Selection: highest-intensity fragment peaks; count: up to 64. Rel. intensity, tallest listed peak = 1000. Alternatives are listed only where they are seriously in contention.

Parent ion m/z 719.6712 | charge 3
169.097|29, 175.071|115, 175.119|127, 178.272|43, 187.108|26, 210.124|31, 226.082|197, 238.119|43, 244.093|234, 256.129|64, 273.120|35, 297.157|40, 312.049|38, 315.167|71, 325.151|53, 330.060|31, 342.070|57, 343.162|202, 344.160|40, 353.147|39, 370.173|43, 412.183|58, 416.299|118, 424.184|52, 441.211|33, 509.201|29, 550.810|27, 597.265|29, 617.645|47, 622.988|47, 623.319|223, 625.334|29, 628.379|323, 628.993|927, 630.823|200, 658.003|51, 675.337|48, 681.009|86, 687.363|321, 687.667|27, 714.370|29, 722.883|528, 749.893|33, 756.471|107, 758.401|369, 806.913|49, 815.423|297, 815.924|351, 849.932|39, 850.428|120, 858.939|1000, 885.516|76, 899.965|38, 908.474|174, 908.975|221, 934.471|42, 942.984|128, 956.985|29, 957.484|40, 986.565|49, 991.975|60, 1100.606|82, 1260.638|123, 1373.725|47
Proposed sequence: SSS(+79.97)VSNAALC(+57.02)NTEKPDLKR (confidence 0.98)
Mods: phosphorylation on S3 and carbamidomethylation on C10
Molecular formula: C84H146N27O35PS
Cleavages seen: 15 of 18
Precursor neutral mass: 2155.992 Da
What each peak is: VS-H2O internal (169.097); b2 (175.071); y1 (175.119); VS internal (187.108); b3-H3PO4 (244.093); SNA internal (273.120); b3 (342.070); b4-H3PO4 (343.162); SNAA internal (344.160); y3 (416.299); y9(2+) (550.810); y5 (628.379); y10(2+) (630.823); y11(2+) (687.363); y12-NH3(2+) (714.370); y12(2+) (722.883); y13-NH3(2+) (749.893); y6 (756.471); y13(2+) (758.401); y14-NH3(2+) (806.913); y14(2+) (815.423); y14(2+) 13C (815.924); y15-H2O(2+) (849.932); y15-NH3(2+) (850.428); y15(2+) (858.939); y7 (885.516); y16-NH3(2+) (899.965); y16(2+) (908.474); y16(2+) 13C (908.975); y8 (986.565); y9 (1100.606); y10 (1260.638); y11 (1373.725)

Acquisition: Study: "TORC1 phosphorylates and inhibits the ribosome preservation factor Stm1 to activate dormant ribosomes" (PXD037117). Species in the dataset: Saccharomyces cerevisiae and Homo sapiens. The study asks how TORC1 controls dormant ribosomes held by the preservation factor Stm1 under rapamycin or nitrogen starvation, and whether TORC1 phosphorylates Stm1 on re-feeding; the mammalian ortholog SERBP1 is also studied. Sample conditions: extract: phosphopeptides (Fe(III)-IMAC enrichment). Data were collected on Orbitrap Fusion Lumos.